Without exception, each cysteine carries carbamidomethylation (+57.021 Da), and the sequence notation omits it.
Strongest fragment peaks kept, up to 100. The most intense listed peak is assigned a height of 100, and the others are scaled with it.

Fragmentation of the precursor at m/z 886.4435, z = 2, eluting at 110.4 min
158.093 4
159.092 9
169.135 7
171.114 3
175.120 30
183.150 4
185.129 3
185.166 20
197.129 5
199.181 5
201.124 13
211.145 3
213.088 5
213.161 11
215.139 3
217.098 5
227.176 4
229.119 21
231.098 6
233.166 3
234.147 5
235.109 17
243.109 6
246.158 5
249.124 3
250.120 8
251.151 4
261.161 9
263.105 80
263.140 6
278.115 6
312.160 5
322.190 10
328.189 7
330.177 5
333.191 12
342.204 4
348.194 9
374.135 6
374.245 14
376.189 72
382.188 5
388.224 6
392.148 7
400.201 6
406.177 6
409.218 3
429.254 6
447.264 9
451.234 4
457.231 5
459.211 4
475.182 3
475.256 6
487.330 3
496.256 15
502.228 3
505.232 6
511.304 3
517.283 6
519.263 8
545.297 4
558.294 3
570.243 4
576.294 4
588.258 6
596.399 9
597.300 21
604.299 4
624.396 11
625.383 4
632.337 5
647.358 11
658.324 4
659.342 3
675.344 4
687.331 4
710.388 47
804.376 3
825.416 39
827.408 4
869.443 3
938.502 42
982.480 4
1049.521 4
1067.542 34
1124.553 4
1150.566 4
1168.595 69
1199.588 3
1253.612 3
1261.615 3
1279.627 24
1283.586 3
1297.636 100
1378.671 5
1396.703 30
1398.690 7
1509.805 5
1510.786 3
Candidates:
1) FDLVETELDLTYSAR - 99%
Modifications: none | Molecular formula: C79H122N18O28 | Cleavages seen: 13 of 14 | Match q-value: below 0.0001 | From protein: Glucose-6-phosphate 1-dehydrogenase (101746394, A0A8R2AV25) | Order not fixed by the main ion series: F1-D2
Fragment ions: 158.093 = y1-NH3; 175.120 = y1; 185.166 = internal LV-CO; 197.129 = internal LT-H2O; 201.124 = internal DL-CO; 213.088 = internal ET-H2O; 213.161 = internal LV; 215.139 = internal LT; 229.119 = internal DL; 231.098 = internal ET; 235.109 = a2; 246.158 = y2; 263.105 = b2; 328.189 = internal DLV; 333.191 = y3; 342.204 = internal LVE; 348.194 = a3; 376.189 = b3; 447.264 = a4; 457.231 = internal DLVE; 459.211 = internal VETE; 475.256 = b4; 496.256 = y4; 597.300 = y5; 604.299 = b5; 710.388 = y6; 825.416 = y7; 938.502 = y8; 1067.542 = y9; 1168.595 = y10; 1279.627 = y11-H2O; 1297.636 = y11; 1396.703 = y12

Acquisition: Sample species: Bombyx mori. Digest: trypsin. Measured on Orbitrap Exploris 480 (HCD).